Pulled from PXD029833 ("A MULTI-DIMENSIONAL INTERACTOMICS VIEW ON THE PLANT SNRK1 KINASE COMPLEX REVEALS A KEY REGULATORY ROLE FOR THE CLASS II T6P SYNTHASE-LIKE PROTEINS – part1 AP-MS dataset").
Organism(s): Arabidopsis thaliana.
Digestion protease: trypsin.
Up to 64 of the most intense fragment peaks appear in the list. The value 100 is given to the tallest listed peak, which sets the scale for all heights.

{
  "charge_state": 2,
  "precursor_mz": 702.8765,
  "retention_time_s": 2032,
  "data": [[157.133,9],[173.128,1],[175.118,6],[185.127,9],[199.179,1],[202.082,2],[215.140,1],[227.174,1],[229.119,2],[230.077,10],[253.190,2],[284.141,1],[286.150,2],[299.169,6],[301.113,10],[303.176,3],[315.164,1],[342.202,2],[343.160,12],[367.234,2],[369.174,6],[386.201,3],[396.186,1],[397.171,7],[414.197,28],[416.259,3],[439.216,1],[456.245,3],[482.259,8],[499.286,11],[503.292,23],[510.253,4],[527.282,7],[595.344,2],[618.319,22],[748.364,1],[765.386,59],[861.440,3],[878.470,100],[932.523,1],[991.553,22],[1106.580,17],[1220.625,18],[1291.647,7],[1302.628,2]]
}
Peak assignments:
175.118 → y1
303.176 → y2
416.259 → y3
503.292 → y4
618.319 → y5
765.386 → y6
878.470 → y7
991.553 → y8
1106.580 → y9
1220.625 → y10
185.127 → b2
299.169 → b3
414.197 → b4
527.282 → b5
286.150 → y2-NH3
748.364 → y6-NH3
861.440 → y7-NH3
396.186 → b4-H2O
397.171 → b4-NH3
510.253 → b5-NH3
157.133 → a2
386.201 → a4
499.286 → a5
199.179 → internal IL-CO
202.082 → internal ND-CO
227.174 → internal IL
229.119 → internal DI
230.077 → internal ND
301.113 → internal AND
342.202 → internal DIL
343.160 → internal NDI
456.245 → internal NDIL
Top candidate: LANDILFDSLQR
Conf.: 99%
Other possibilities: nothing close
Precursor mass error: -1.7 ppm; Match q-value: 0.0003; From protein: SUPPRESSOR-OF-WHITE-APRICOT/SURP RNA-binding domain containing protein 1 (SWAP1, O49570); Protein positions: 329-340; Precursor neutral mass: 1403.738 Da; Peptide ends: one end was not made by the enzyme; Order not fixed by the main ion series: L1-A2